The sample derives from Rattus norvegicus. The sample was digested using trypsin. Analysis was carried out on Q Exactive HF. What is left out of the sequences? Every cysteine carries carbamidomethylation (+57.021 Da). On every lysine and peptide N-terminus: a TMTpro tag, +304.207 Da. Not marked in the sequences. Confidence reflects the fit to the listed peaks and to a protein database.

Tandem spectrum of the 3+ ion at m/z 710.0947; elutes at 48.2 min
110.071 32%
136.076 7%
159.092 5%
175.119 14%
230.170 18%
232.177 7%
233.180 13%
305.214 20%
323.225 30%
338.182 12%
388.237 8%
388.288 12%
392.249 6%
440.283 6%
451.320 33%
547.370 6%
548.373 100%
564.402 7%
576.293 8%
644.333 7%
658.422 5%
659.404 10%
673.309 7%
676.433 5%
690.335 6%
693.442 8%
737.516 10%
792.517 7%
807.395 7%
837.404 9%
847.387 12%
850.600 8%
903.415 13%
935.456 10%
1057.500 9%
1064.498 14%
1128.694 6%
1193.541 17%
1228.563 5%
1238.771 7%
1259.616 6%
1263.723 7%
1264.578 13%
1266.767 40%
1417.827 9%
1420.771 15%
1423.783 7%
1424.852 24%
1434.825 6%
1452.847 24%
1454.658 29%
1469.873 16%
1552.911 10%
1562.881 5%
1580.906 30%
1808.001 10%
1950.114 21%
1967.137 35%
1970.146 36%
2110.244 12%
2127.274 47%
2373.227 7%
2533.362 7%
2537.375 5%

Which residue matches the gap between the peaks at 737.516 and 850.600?
They sit 113.084 apart, and that matches leucine or isoleucine (L/I) (residue mass 113.084).

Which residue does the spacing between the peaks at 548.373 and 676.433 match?
The gap comes to 128.060. The residue that fits is glutamine (Q), residue mass 128.059.

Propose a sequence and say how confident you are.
{"KLTGGSNWQPK": "99%"}

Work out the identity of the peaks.
  159.092 W immonium
  305.214 intact tag
  451.320 y1+
  548.373 y2+
  658.422 y3-H2O+
  659.404 y3-NH3+
  676.433 y3+
  737.516 b1+
  850.600 b2+
  1238.771 a7+
  1266.767 b7+
  1424.852 a8+
  1434.825 b8-H2O+
  1452.847 b8+
  1552.911 a9+
  1562.881 b9-H2O+
  1580.906 b9+

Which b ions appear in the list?
b1, b2, b7, b8 and b9.

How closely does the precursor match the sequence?
The deviation from the calculated m/z of 710.0947 is 0.0 ppm.